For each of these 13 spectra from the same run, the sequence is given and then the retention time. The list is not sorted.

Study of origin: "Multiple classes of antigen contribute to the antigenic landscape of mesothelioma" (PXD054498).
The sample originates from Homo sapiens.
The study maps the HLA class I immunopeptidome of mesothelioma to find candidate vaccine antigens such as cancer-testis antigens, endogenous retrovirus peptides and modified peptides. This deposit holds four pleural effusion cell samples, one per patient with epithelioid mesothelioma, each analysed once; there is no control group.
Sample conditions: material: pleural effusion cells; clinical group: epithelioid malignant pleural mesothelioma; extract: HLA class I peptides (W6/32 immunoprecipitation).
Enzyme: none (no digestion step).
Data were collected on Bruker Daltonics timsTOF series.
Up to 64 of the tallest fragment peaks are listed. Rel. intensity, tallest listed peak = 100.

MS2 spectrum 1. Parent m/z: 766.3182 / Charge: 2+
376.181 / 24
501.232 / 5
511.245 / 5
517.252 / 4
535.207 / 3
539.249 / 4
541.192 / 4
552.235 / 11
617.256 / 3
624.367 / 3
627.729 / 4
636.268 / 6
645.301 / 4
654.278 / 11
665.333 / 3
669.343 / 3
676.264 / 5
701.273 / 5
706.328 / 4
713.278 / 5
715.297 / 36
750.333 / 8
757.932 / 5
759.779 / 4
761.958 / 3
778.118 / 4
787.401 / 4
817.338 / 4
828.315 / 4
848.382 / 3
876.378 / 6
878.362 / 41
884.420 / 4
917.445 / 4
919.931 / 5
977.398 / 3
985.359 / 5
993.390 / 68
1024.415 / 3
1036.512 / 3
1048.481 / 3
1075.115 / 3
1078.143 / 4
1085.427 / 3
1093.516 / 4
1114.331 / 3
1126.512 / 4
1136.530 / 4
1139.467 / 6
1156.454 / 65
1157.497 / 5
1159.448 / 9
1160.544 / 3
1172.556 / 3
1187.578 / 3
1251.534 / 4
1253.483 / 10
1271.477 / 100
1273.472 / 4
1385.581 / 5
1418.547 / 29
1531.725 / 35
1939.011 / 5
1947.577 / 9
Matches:
- IFDYDYYRDDF	very strong
Explained peaks: y4 at 552.235, y5 at 715.297, y6 at 878.362, y7 at 993.390, y8 at 1156.454, y9 at 1271.477, y10 at 1418.547, b3 at 376.181, b4 at 539.249, b5 at 654.278, b6 at 817.338, b9 at 1251.534, y4-NH3 at 535.207, y9-H2O at 1253.483, y9-NH3(2+) at 627.729, y10-NH3(2+) at 701.273, b9-H2O(2+) at 617.256, a4 at 511.245, internal-FDYD at 541.192
Recorded at 40.4 min

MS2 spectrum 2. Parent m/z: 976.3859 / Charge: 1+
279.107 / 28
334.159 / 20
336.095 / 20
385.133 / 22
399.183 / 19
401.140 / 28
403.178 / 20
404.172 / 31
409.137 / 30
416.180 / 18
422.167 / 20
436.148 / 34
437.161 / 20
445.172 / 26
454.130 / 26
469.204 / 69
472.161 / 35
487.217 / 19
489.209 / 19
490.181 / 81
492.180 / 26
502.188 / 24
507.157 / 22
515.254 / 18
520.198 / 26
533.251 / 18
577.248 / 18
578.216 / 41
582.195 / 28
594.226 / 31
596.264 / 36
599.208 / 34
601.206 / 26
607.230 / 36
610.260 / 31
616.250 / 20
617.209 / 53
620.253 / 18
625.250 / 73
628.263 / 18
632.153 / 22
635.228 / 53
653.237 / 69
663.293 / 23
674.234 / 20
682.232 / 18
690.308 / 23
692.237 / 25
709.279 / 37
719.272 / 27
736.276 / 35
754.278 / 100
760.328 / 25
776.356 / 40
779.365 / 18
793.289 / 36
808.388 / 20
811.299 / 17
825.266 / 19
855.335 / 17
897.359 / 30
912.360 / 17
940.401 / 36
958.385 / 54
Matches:
- SEDGTYTGF	very strong
Explained peaks: y4 at 487.217, y7 at 760.328, b5 at 490.181, b6 at 653.237, b7 at 754.278, b8 at 811.299, y4-H2O at 469.204, b5-H2O at 472.161, b6-H2O at 635.228, b7-H2O at 736.276, b8-H2O at 793.289, a6 at 625.250, prec-H2O at 958.385, internal-DGTY at 437.161
Recorded at 21.0 min

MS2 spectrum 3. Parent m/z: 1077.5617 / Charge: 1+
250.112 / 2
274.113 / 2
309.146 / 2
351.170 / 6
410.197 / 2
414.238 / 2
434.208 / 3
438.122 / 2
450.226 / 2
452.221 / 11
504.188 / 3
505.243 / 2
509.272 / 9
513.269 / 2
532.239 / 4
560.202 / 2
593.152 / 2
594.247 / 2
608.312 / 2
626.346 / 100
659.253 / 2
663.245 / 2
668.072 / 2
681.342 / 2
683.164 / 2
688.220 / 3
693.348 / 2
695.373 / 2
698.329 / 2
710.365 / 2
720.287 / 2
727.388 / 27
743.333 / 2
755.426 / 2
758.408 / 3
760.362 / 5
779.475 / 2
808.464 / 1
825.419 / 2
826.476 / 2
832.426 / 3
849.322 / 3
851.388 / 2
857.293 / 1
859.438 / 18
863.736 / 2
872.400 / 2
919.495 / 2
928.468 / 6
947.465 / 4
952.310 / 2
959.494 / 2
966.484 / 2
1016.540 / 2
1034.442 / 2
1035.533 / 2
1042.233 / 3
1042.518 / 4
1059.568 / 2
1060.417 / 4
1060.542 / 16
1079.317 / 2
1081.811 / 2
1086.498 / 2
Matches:
- NHVTPPNVSL	very strong
Explained peaks: y6 at 626.346, y7 at 727.388, y8 at 826.476, b3 at 351.170, b4 at 452.221, b7 at 760.362, b8 at 859.438, y7-NH3 at 710.365, y8-H2O at 808.464, b5-NH3 at 532.239, b7-NH3 at 743.333, b9-H2O at 928.468, prec-H2O at 1059.568, prec-NH3 at 1060.542, internal-TPPN at 410.197
Recorded at 23.2 min

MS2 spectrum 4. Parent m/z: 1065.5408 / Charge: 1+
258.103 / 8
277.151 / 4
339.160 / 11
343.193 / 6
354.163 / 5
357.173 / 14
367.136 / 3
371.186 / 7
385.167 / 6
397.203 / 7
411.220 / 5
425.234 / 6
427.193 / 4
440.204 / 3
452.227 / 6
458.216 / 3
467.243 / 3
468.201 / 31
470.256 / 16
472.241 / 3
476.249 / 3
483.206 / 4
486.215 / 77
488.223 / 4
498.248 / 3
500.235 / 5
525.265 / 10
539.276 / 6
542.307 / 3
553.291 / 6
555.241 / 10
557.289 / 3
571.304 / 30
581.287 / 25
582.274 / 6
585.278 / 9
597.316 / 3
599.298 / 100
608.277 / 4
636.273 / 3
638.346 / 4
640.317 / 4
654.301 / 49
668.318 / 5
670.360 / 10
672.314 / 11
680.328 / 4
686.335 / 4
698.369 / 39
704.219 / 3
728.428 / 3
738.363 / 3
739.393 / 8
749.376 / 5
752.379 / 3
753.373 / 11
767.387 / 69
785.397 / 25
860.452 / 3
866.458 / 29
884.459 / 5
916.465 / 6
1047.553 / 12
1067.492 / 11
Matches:
- EVQEIVSVY	very strong
Explained peaks: y4 at 467.243, b3 at 357.173, b4 at 486.215, b5 at 599.298, b6 at 698.369, b7 at 785.397, b8 at 884.459, b4-H2O at 468.201, b5-H2O at 581.287, b5-NH3 at 582.274, b7-H2O at 767.387, b8-H2O at 866.458, a4 at 458.216, a5 at 571.304, internal-QE at 258.103, internal-QEI at 371.186, internal-VQEI at 470.256
Recorded at 33.6 min

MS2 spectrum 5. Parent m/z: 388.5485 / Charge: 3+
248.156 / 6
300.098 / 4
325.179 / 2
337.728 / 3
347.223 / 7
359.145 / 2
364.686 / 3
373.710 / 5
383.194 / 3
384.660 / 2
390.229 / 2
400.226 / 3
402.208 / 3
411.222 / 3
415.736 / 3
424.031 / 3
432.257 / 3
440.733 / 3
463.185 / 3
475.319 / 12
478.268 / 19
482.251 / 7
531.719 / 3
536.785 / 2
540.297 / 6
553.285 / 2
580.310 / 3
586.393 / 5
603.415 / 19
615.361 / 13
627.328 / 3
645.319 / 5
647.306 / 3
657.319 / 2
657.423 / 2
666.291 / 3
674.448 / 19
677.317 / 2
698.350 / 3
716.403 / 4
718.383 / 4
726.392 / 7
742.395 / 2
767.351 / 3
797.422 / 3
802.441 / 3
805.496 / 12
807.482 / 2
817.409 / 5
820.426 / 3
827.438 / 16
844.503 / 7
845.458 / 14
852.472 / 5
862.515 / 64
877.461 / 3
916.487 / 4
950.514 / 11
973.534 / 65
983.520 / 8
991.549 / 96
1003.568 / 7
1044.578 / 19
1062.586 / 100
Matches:
- TAEGMAKKVTK	very strong
Explained peaks: y2 at 248.156, y3 at 347.223, y4 at 475.319, y5 at 603.415, y6 at 674.448, y6(2+) at 337.728, y7 at 805.496, y8 at 862.515, y9 at 991.549, y10 at 1062.586, b4 at 359.145, b8 at 817.409, b9 at 916.487, y5-NH3 at 586.393, y6-NH3 at 657.423, y8-H2O at 844.503, y8-NH3 at 845.458, y9-H2O at 973.534, y10-H2O at 1044.578
Recorded at 5.8 min

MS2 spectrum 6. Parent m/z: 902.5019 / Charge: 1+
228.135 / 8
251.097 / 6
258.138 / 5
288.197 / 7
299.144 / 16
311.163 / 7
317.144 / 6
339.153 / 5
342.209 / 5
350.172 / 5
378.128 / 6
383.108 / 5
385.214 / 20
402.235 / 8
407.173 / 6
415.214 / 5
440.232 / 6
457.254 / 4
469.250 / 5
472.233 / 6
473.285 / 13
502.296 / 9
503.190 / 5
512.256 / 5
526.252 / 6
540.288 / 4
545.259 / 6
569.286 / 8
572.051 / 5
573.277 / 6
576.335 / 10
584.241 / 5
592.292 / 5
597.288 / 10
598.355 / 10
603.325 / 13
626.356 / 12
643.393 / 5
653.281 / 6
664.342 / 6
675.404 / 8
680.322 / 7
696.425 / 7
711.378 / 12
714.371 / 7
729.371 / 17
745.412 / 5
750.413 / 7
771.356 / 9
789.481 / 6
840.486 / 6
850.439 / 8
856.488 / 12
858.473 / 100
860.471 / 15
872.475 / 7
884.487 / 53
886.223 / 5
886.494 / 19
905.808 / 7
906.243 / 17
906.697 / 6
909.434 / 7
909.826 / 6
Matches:
- TASGIANLR	very strong
Explained peaks: y2 at 288.197, y3 at 402.235, y4 at 473.285, y6 at 643.393, b4 at 317.144, y6-NH3 at 626.356, b4-H2O at 299.144, b7-H2O at 597.288, b8-NH3 at 711.378, prec-H2O at 884.487
Recorded at 14.2 min

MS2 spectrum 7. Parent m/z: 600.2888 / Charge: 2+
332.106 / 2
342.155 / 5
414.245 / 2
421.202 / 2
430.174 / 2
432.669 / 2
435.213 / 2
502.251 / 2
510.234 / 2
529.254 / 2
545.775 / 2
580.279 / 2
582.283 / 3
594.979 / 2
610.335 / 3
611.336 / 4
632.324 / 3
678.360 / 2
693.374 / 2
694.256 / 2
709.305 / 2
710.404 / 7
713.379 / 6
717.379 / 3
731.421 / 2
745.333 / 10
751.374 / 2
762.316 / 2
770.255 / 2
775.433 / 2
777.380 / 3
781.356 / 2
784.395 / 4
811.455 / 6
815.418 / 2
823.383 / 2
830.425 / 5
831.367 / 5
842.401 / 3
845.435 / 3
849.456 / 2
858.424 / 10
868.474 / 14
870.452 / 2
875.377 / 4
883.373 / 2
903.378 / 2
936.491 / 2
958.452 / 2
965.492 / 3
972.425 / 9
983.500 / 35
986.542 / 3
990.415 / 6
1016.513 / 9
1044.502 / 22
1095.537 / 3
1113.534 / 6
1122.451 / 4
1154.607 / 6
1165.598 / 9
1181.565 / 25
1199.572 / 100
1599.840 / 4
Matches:
- SEDGTVRIWH	very strong
Explained peaks: y2 at 342.155, y4 at 611.336, y5 at 710.404, y6 at 811.455, y7 at 868.474, y8 at 983.500, b3 at 332.106, b8 at 858.424, b9 at 1044.502, y5-NH3 at 693.374, y8-H2O at 965.492, b8-NH3(2+) at 421.202, a8 at 830.425, a9 at 1016.513, prec at 1199.572, internal-GTVR at 414.245
Recorded at 18.3 min

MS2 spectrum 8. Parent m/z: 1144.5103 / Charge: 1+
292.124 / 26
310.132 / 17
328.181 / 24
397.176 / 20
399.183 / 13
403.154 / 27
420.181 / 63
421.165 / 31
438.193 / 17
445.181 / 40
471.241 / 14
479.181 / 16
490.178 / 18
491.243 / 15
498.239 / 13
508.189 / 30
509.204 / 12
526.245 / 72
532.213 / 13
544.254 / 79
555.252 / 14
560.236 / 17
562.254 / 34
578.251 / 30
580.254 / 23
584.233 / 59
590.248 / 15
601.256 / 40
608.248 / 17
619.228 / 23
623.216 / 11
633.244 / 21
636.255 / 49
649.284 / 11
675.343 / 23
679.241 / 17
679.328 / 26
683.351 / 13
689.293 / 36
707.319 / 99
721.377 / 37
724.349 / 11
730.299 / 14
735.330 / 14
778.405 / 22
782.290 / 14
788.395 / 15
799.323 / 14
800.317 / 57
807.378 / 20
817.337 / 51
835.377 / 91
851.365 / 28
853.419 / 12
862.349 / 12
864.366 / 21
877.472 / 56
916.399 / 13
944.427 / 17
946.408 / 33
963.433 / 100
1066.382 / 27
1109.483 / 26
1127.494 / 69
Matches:
- DLVSEYQQY	very strong
Explained peaks: y2 at 310.132, y3 at 438.193, y4 at 601.256, y5 at 730.299, y6 at 817.337, y7 at 916.399, b3 at 328.181, b5 at 544.254, b6 at 707.319, b7 at 835.377, b8 at 963.433, y2-H2O at 292.124, y3-H2O at 420.181, y4-NH3 at 584.233, y6-H2O at 799.323, y6-NH3 at 800.317, b5-H2O at 526.245, b8-NH3 at 946.408, a6 at 679.328, a7 at 807.378, prec-NH3 at 1127.494, internal-EYQ-H2O at 403.154, internal-EYQ at 421.165
Recorded at 28.4 min

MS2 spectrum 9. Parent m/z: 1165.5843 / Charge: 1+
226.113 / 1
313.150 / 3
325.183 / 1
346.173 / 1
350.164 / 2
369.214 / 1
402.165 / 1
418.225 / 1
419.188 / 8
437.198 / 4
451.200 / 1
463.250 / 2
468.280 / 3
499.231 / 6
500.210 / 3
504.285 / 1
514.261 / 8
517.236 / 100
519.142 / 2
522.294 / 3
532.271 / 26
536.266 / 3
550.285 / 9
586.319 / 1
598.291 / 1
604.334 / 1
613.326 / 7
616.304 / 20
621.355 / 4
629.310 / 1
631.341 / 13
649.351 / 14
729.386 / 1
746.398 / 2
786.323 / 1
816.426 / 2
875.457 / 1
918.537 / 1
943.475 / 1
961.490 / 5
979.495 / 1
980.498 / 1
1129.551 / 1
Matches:
- SVYSIVPQSW	very strong
Explained peaks: y4 at 517.236, y5 at 616.304, y6 at 729.386, y7 at 816.426, y8 at 979.495, b3 at 350.164, b4 at 437.198, b5 at 550.285, b6 at 649.351, b7 at 746.398, b9 at 961.490, y4-H2O at 499.231, y5-H2O at 598.291, b5-H2O at 532.271, b6-H2O at 631.341, b9-H2O at 943.475, a5 at 522.294, a6 at 621.355, internal-PQ at 226.113, internal-PQS at 313.150, internal-VPQ at 325.183, internal-VYSI at 463.250, y8 iso1 at 980.498
Recorded at 49.0 min

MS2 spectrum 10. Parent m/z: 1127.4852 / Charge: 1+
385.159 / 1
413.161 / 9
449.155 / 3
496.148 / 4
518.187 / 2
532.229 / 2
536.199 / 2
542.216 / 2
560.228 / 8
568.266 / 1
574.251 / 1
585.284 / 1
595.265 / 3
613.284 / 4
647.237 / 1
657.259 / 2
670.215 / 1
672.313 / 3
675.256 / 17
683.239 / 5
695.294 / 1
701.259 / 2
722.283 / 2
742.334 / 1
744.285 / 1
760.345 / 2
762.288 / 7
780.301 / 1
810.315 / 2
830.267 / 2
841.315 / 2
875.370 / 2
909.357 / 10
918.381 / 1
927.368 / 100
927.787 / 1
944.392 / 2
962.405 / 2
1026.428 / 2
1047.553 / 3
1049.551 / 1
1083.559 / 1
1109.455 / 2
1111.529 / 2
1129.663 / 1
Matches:
- TVPEGEFDSF	very strong
Explained peaks: y6 at 701.259, y8 at 927.368, y9 at 1026.428, b6 at 613.284, b7 at 760.345, b8 at 875.370, b9 at 962.405, y8-H2O at 909.357, b6-H2O at 595.265, b7-H2O at 742.334, b9-H2O at 944.392, a6 at 585.284, prec-H2O at 1109.455, internal-PEGE at 413.161, internal-PEGEF at 560.228, internal-PEGEFD at 675.256
Recorded at 35.5 min

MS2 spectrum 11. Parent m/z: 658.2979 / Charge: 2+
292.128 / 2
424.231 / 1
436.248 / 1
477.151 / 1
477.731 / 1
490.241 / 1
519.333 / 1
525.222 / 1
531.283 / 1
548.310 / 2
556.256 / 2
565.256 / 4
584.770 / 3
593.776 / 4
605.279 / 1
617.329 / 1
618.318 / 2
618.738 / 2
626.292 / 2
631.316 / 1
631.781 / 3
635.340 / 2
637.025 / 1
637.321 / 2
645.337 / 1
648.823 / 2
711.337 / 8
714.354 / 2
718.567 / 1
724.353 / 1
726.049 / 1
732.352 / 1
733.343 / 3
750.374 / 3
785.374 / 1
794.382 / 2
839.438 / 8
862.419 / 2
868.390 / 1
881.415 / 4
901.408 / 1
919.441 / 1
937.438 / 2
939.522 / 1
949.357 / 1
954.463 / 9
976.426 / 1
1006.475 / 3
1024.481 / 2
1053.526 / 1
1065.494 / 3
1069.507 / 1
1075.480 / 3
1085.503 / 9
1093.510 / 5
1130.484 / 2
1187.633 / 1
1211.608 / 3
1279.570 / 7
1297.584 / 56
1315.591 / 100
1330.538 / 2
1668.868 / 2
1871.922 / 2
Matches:
- ETMDKKFGSSW	very strong
Explained peaks: y2 at 292.128, y6 at 711.337, y7 at 839.438, y8 at 954.463, y8(2+) at 477.731, y9 at 1085.503, y10(2+) at 593.776, b4 at 477.151, b6 at 733.343, b8 at 937.438, b9 at 1024.481, b10(2+) at 556.256, y10-H2O(2+) at 584.770, b7-H2O at 862.419, b8-H2O at 919.441, b9-H2O at 1006.475, b10-H2O at 1093.510, prec at 1315.591
Recorded at 19.5 min

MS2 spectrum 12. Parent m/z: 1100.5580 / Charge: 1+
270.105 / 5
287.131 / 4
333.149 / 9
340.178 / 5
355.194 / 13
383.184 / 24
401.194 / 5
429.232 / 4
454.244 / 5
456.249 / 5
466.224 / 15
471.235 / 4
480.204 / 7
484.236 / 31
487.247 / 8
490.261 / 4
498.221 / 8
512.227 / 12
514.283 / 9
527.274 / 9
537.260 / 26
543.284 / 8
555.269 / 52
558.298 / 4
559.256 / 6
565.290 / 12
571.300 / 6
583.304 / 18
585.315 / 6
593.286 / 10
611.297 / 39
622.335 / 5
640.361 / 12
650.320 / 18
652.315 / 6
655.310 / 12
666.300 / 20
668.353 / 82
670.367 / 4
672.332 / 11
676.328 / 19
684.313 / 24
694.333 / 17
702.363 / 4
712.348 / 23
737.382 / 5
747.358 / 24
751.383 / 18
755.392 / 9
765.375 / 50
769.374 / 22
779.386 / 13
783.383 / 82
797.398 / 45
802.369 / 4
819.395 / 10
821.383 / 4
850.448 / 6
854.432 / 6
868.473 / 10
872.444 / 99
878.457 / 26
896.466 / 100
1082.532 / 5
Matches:
- EVPDGITAIW	very strong
Explained peaks: y4 at 490.261, y8 at 872.444, b5 at 498.221, b6 at 611.297, b7 at 712.348, b8 at 783.383, b9 at 896.466, y8-H2O at 854.432, b5-H2O at 480.204, b6-H2O at 593.286, b7-H2O at 694.333, b8-H2O at 765.375, b9-H2O at 878.457, a6 at 583.304, a8 at 755.392, a9 at 868.473, prec-H2O at 1082.532, internal-PDG at 270.105, internal-PDGI at 383.184, internal-PDGIT at 484.236, internal-PDGITA at 555.269
Recorded at 52.9 min

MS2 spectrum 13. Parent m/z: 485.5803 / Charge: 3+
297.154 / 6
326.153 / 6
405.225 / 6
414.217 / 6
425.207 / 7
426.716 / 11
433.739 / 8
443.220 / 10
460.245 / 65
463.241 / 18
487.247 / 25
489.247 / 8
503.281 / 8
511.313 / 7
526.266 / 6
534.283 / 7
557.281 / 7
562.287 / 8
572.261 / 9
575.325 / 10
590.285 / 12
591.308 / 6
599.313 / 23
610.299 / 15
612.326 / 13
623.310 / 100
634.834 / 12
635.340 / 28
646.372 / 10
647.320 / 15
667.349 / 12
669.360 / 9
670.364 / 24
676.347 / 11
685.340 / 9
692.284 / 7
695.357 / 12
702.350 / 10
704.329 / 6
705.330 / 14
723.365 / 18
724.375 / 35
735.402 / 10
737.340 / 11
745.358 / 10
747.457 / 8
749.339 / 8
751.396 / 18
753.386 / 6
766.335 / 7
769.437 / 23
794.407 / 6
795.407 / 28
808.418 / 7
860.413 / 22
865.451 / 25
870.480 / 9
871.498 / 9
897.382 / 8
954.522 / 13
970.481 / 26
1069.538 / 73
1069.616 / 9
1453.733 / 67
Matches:
- DAAKGFGGKYGVER	very strong
Explained peaks: y4 at 460.245, y5 at 623.310, y6 at 751.396, y7 at 808.418, y8 at 865.451, y10 at 1069.538, y11(2+) at 599.313, y12(2+) at 634.834, y13(2+) at 670.364, b5 at 443.220, b6 at 590.285, b7 at 647.320, b8 at 704.329, y10-H2O(2+) at 526.266, b5-H2O at 425.207, b6-H2O at 572.261, b10-H2O(2+) at 489.247, a6 at 562.287
Recorded at 11.8 min